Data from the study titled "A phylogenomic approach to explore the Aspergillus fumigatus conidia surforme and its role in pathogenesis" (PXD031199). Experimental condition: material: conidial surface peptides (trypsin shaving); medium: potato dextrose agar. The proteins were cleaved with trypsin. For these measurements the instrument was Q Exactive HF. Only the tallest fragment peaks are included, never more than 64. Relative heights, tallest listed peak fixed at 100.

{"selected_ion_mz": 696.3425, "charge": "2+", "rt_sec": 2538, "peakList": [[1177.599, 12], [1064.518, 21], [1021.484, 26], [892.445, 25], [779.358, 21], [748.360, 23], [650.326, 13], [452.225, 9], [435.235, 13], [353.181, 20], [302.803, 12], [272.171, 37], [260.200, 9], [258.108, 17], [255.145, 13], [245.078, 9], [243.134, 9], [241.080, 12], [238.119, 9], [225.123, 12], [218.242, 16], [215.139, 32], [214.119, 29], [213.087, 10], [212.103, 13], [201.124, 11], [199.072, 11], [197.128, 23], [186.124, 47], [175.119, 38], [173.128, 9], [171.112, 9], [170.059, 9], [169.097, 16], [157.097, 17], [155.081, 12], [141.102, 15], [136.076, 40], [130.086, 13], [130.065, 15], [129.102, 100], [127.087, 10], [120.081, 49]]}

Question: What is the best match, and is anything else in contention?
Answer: ELQELENTYPR
P(correct): 99%
Next best: none found

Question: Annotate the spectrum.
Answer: immonium Y 136.08 | y1+ 175.12 | y2+ 272.17 | a2+ 215.14 | y8+ 1021.48 | y7+ 892.45 | y6+ 779.36 | b3-H2O+ 353.18 | y5+ 650.33 | y2-NH3+ 255.15 | y3+ 435.24 | b2-H2O+ 225.12 | b2+ 243.13

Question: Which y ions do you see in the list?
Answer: y1, y2, y3, y5, y6, y7 and y8.

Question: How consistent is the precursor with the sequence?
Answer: m/z (calc) = 696.3437; error = -1.7 ppm.